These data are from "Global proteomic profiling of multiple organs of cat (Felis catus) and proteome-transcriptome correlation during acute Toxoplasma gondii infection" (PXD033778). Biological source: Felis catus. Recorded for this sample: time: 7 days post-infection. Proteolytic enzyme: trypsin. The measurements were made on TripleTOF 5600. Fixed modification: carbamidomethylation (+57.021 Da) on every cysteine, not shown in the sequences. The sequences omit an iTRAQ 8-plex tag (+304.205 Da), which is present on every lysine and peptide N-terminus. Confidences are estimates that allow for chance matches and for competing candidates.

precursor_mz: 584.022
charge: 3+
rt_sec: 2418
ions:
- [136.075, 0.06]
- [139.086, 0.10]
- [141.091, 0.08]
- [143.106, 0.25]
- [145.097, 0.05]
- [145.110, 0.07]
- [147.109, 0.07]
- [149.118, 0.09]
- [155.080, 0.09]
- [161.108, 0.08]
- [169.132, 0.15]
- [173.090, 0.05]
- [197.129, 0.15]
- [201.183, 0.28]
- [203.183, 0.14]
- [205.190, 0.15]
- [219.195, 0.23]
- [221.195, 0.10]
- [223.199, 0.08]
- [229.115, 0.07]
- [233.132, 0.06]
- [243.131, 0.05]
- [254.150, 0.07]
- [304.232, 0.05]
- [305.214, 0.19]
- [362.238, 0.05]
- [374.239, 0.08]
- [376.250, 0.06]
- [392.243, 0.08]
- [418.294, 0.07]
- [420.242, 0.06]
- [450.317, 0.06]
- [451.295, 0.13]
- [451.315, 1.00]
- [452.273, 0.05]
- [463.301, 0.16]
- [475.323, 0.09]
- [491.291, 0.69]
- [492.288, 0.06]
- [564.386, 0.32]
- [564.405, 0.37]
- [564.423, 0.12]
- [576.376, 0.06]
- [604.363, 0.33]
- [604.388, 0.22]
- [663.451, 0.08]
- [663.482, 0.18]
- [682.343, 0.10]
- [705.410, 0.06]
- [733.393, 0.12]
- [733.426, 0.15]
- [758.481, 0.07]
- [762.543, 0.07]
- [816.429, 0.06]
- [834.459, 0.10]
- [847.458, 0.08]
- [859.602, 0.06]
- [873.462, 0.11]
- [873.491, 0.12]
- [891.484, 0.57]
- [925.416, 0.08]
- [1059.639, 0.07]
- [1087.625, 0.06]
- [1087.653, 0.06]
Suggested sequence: WIETGPVVLK
P(correct): 99%
Also possible: none
Modified residues: only the fixed ones
Elemental formula: C69[13C]14H136N18[15N]2O20
Monoisotopic mass: 1749.0650 Da
Taxon: Felis catus
Neutral mass: 1749.044 Da
Labelled peaks:
| m/z | ion |
|---|---|
| 451.315 | y1 |
| 564.405 | y2 |
| 663.482 | y3 |
| 762.543 | y4 |
| 859.602 | y5 |
| 491.291 | b1 |
| 604.388 | b2 |
| 733.426 | b3 |
| 834.459 | b4 |
| 891.484 | b5 |
| 1087.625 | b7 |
| 873.491 | b5-H2O |
| 463.301 | a1 |
| 576.376 | a2 |
| 705.410 | a3 |
| 155.080 | internal GP |
| 197.129 | internal PV |
| 254.150 | internal GPV |
| 305.214 | whole tag |